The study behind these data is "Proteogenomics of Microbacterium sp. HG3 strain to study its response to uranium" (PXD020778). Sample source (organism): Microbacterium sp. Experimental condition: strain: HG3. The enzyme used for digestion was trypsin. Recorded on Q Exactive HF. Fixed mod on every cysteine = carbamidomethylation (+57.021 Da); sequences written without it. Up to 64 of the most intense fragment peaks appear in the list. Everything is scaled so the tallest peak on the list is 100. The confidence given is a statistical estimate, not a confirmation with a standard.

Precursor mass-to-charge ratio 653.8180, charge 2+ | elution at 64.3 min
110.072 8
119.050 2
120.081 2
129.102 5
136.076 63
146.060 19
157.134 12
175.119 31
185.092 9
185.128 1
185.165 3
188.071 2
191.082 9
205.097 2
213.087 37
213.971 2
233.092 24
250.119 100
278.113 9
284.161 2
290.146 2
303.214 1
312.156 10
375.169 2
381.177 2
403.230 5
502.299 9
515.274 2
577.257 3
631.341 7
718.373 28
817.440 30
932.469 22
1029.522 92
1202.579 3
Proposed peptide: NYPDVSEVLDR (confidence 0.99)
Monoisotopic mass: 1305.6201 Da; Observed mass: 1305.621 Da; Residues the ladder does not order: N1-Y2
Peak labels:
136.076,immonium Y
175.119,y1
185.092,internal PD-28
213.087,internal PD
250.119,a2
278.113,b2
290.146,y2
312.156,internal PDV
375.169,b3
403.230,y3
502.299,y4
631.341,y5
718.373,y6
817.440,y7
932.469,y8
1029.522,y9